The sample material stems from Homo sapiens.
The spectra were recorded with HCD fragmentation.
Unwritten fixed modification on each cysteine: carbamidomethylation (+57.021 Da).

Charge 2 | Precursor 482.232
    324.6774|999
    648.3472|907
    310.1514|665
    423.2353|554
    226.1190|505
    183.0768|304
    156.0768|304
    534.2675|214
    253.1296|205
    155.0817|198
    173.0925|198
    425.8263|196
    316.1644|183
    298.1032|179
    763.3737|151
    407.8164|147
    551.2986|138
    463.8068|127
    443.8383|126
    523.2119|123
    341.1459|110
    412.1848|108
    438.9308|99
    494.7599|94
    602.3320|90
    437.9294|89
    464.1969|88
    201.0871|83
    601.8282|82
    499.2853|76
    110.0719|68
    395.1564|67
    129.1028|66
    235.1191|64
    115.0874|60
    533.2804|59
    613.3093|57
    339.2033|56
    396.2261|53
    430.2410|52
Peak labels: y_1 (156.0768) | y_2 (253.1296) | y_3 (310.1514) | y_4 (423.2353) | y_5 (551.2986) | y_6 (648.3472) | y_6^2 (324.6774) | y_7 (763.3737) | b_2 (201.0871) | y_2-H2O (235.1191) | y_5-NH3 (534.2675) | y_6-NH3^2 (316.1644) | b_2-H2O (183.0768) | b_3-H2O (298.1032) | b_4-H2O (395.1564) | b_5-H2O (523.2119) | a_2 (173.0925) | int GP (155.0817) | int PQ (226.1190) | int PQL (339.2033) | int DPQ (341.1459) | int PQLG (396.2261) | int ADPQ (412.1848) | imm H (110.0719)
ID: EADPQLGPH
Confidence: 0.99
Molecular formula: C41H62N12O15; Share of listed intensity explained: 81%; Bond coverage: 7 of 8; Protein match: Polycomb protein SCMH1 (SCMH1, Q96GD3); Position in protein: 604-612; Order not fixed by the main ion series: E1-A2